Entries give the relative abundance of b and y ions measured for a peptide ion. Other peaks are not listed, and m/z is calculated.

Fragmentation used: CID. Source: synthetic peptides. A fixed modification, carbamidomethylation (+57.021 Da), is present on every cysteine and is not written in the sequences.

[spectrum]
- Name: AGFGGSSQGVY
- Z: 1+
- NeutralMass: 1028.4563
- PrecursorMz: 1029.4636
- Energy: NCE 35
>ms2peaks
390.18 [2.6] b5
466.23 [3.9] y4
477.21 [2.6] b6
553.26 [3.9] y5
564.24 [5.2] b7
640.29 [2.6] y6
692.30 [23.4] b8
697.32 [2.6] y7
749.32 [10.4] b9
754.34 [7.8] y8
848.39 [100.0] b10
901.41 [10.4] y9
958.43 [2.6] y10

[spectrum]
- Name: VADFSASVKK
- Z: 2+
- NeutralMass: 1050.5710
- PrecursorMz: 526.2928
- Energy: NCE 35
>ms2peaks
171.11 [12.2] b2
275.21 [4.1] y2
286.14 [31.1] b3
374.28 [4.1] y3
383.73 [10.8] y7^2+
433.21 [2.7] b4
441.24 [100.0] y8^2+
461.31 [10.8] y4
476.76 [56.7] y9^2+
520.24 [2.7] b5
532.35 [6.8] y5
591.28 [2.7] b6
619.38 [33.8] y6
678.31 [1.4] b7
766.45 [50.0] y7
777.38 [6.8] b8
881.47 [56.7] y8
905.47 [5.4] b9
952.51 [10.8] y9

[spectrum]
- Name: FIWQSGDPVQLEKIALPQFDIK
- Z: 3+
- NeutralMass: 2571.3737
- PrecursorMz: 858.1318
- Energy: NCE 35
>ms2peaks
260.20 [2.0] y2
261.16 [2.0] b2
374.21 [1.0] y6^2+
447.24 [4.0] b3
575.30 [5.0] b4
586.86 [3.0] y10^2+
651.38 [2.0] y11^2+
662.33 [8.0] b5
707.92 [1.0] y12^2+
719.35 [2.0] b6
747.40 [26.0] y6
771.95 [95.0] y13^2+
821.48 [5.0] y14^2+
834.38 [5.0] b7
870.01 [26.0] y15^2+
913.50 [8.0] b16^2+
927.52 [10.0] y16^2+
931.52 [11.0] y8
956.03 [59.0] y17^2+
999.55 [100.0] y18^2+
1030.50 [2.0] b9
1044.61 [5.0] y9
1063.58 [30.0] y19^2+
1099.59 [2.0] b19^2+
1156.62 [52.0] y20^2+
1158.56 [8.0] b10
1172.70 [1.0] y10
1400.68 [2.0] b12

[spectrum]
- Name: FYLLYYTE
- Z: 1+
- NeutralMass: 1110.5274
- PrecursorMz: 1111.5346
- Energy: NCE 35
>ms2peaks
412.17 [1.0] y3
424.22 [5.0] b3
537.31 [9.0] b4
575.23 [11.0] y4
688.32 [10.0] y5
700.37 [58.0] b5
801.40 [21.0] y6
863.43 [100.0] b6
964.47 [46.0] y7

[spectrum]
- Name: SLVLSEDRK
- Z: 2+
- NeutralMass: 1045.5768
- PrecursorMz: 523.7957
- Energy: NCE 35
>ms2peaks
201.12 [39.0] b2
300.19 [50.0] b3
303.21 [49.0] y2
317.66 [2.0] y5^2+
374.20 [17.0] y6^2+
413.28 [12.0] b4
418.24 [18.0] y3
423.74 [89.0] y7^2+
480.28 [7.0] y8^2+
500.31 [5.0] b5
547.28 [19.0] y4
629.35 [2.0] b6
634.32 [98.0] y5
744.38 [22.0] b7
747.40 [100.0] y6
846.47 [35.0] y7
900.48 [9.0] b8

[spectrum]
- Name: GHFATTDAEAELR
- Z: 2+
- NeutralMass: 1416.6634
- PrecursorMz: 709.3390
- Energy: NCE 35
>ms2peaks
288.20 [17.0] y2
342.16 [42.0] b3
401.18 [1.0] b8^2+
413.19 [23.0] b4
417.25 [7.0] y3
452.72 [2.0] y8^2+
465.70 [5.0] b9^2+
488.28 [16.0] y4
501.22 [2.0] b10^2+
503.25 [2.0] y9^2+
514.24 [18.0] b5
538.76 [4.0] y10^2+
565.74 [2.0] b11^2+
612.30 [3.0] y11^2+
615.29 [14.0] b6
617.33 [16.0] y5
622.28 [3.0] b12^2+
680.83 [6.0] y12^2+
688.36 [36.0] y6
730.32 [14.0] b7
801.35 [9.0] b8
803.39 [31.0] y7
904.44 [52.0] y8
930.40 [14.0] b9
1001.43 [8.0] b10
1005.48 [74.0] y9
1076.52 [86.0] y10
1130.47 [16.0] b11
1223.59 [100.0] y11
1243.56 [6.0] b12

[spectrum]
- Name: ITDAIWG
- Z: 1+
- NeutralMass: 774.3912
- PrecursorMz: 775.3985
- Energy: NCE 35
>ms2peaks
262.12 [1.0] y2
330.17 [4.0] b3
375.20 [3.0] y3
401.20 [42.0] b4
514.29 [100.0] b5
662.31 [1.0] y6
700.37 [88.0] b6

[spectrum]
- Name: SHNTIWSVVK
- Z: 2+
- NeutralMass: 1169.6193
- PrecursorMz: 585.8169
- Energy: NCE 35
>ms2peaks
225.10 [44.2] b2
246.18 [11.6] y2
277.14 [4.7] b5^2+
309.68 [4.7] y5^2+
339.14 [16.3] b3
345.25 [4.7] y3
366.23 [4.7] y6^2+
413.70 [4.7] b7^2+
432.28 [18.6] y4
440.19 [16.3] b4
463.23 [9.3] b8^2+
473.77 [2.3] y8^2+
512.76 [4.7] b9^2+
542.30 [27.9] y9^2+
553.27 [25.6] b5
618.36 [30.2] y5
731.45 [14.0] y6
739.35 [11.6] b6
826.38 [4.7] b7
832.49 [30.2] y7
925.45 [14.0] b8
946.54 [100.0] y8
1024.52 [23.3] b9

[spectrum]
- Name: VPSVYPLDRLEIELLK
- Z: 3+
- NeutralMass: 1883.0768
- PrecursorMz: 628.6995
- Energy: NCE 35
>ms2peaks
197.13 [3.2] b2
284.16 [3.2] b3
373.28 [1.6] y3
383.23 [1.6] b4
507.32 [3.2] y8^2+
546.29 [1.6] b5
669.90 [30.2] y11^2+
751.43 [42.9] y12^2+
756.43 [1.6] b7
800.97 [17.5] y13^2+
844.49 [100.0] y14^2+
893.01 [28.6] y15^2+

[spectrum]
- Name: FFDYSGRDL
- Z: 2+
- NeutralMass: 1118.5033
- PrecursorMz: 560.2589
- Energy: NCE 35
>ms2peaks
247.13 [3.0] y2
295.14 [26.0] b2
403.23 [3.0] y3
410.17 [31.0] b3
413.19 [2.0] y7^2+
437.20 [2.0] b7^2+
460.25 [27.0] y4
486.72 [18.0] y8^2+
494.71 [45.0] b8^2+
547.28 [38.0] y5
573.23 [6.0] b4
660.27 [9.0] b5
710.35 [32.0] y6
825.37 [100.0] y7
873.39 [6.0] b7
972.44 [5.0] y8
988.42 [3.0] b8

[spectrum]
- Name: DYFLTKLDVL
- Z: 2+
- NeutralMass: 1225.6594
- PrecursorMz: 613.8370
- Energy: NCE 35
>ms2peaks
231.17 [8.0] y2
279.10 [20.0] b2
344.72 [2.0] y6^2+
346.20 [2.0] y3
426.17 [34.0] b3
441.24 [2.0] b7^2+
459.28 [9.0] y4
474.79 [10.0] y8^2+
498.76 [8.0] b8^2+
539.25 [42.0] b4
548.29 [100.0] b9^2+
556.32 [3.0] y9^2+
587.38 [20.0] y5
640.30 [22.0] b5
688.42 [51.0] y6
768.39 [8.0] b6
801.51 [45.0] y7
881.48 [10.0] b7
948.58 [48.0] y8
996.50 [32.0] b8
1095.57 [58.0] b9